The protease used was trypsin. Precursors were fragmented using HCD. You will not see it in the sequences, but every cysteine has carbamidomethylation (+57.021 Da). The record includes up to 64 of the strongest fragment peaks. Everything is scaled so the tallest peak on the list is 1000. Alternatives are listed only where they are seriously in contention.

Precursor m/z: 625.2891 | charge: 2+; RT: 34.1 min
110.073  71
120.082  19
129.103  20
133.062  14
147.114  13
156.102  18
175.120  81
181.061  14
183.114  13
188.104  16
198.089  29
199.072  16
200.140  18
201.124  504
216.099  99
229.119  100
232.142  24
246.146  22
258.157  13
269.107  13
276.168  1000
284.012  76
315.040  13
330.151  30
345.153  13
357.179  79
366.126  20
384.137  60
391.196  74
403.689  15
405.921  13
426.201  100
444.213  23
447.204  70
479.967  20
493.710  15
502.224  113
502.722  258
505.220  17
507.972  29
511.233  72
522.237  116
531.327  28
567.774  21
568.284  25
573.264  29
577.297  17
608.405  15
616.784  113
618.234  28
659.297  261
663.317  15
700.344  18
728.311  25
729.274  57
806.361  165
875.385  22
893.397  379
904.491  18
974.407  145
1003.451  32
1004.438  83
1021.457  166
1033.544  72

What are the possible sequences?
N(+0.98)IQSFHMDTR
Estimated confidence: 99%

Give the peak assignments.
immonium H at 110.07; immonium F at 120.08; y(1) at 175.12; QS-CO internal at 188.10; QS-H2O internal at 198.09; a(2) at 201.12; QS internal at 216.10; b(2) at 229.12; y(2)-H2O at 258.16; HM internal at 269.11; y(2) at 276.17; y(5)(2+) at 330.15; b(3) at 357.18; HMD internal at 384.14; y(3) at 391.20; y(6)(2+) at 403.69; b(4)-H2O at 426.20; b(4) at 444.21; y(7)(2+) at 447.20; y(8)-H2O(2+) at 502.22; y(8)-NH3(2+) at 502.72; y(8)(2+) at 511.23; y(4) at 522.24; y(9)(2+) at 567.77; b(5)-H2O at 573.26; y(5) at 659.30; y(6) at 806.36; y(7)-H2O at 875.39; y(7) at 893.40; b(8) at 974.41; y(8)-H2O at 1003.45; y(8)-NH3 at 1004.44; y(8) at 1021.46

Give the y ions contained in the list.
y1, y2, y3, y4, y5, y6, y7, y8 and y9.

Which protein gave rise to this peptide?
Peptidoglycan recognition protein 3 (PGLYRP3, Q96LB9), residues 226 to 235.